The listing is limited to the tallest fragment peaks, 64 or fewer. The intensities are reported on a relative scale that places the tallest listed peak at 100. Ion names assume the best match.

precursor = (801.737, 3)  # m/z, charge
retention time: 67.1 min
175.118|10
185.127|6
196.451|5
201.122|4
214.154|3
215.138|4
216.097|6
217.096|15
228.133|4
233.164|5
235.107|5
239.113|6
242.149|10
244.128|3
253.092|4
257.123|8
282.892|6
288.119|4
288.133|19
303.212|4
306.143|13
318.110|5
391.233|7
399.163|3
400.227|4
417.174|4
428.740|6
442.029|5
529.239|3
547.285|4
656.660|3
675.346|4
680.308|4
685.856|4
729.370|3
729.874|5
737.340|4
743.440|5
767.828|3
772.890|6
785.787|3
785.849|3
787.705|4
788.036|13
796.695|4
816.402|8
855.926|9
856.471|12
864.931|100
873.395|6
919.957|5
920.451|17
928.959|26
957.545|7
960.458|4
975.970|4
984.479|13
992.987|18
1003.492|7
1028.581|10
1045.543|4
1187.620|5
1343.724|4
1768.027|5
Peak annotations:
- 175.12: y1
- 400.23: y3
- 856.47: y8
- 428.74: y8(2+)
- 685.86: y14(2+)
- 729.37: y15(2+)
- 772.89: y16(2+)
- 816.40: y17(2+)
- 864.93: y18(2+)
- 928.96: y19(2+)
- 992.99: y20(2+)
- 235.11: b2
- 306.14: b3
- 547.29: b5
- 675.35: b6
- 855.93: y18-H2O(2+)
- 919.96: y19-H2O(2+)
- 920.45: y19-NH3(2+)
- 984.48: y20-NH3(2+)
- 217.10: b2-H2O
- 288.13: b3-H2O
- 185.13: int. AL
- 214.15: int. LQ-CO
- 216.10: int. SAG
- 242.15: int. LQ
- 257.12: int. QQ
- 729.87: y15(2+) iso1
First choice: FSALQQPSSSAGSALDSGGRVPQR (99%)
Theoretical neutral mass: 2402.1938 Da; Intensity explained: 65%; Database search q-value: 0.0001; Protein match: Eukaryotic translation initiation factor 4 gamma 1 (EIF4G1, A0A671XZG8); Position in protein: 1255-1278; Taxon: Sparus aurata; Residues whose order the peaks leave open: F1-S2, A11-D16, S17-V21, P22-Q23

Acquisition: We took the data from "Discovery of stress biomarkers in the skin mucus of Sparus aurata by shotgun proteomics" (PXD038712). The sample was taken from Sparus aurata. Sample conditions: material: skin mucus; treatment: repeated net-handling. Protease used: trypsin. The spectra were recorded on Q Exactive.